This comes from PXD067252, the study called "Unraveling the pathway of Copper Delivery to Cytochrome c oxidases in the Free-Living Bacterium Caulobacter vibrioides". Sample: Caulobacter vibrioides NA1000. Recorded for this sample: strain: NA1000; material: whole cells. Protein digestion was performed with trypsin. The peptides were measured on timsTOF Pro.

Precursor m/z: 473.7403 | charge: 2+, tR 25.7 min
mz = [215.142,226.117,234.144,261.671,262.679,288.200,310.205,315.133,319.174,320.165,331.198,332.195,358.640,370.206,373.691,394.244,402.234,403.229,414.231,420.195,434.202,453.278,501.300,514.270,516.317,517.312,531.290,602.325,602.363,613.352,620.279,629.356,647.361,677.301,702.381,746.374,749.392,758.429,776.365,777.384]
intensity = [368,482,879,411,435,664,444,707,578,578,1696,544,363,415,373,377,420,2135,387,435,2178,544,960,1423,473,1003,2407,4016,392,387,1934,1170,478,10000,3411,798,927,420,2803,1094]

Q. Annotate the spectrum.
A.
  319.174 y3 +SGR
  434.202 y4 +D
  620.279 y5 +W
  677.301 y6 +G
  776.365 y7 +V

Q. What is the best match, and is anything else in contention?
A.
1. AVVGWDSGR (confident, 99%)

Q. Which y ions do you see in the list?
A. y3, y4, y5, y6 and y7.

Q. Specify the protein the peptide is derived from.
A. DNA repair protein RadA (radA, A0A0H3C7A4), residues 324 to 332.

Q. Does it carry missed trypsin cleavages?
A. No, none.

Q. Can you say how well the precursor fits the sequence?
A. The computed m/z is 473.7407; the error is therefore -0.8 ppm.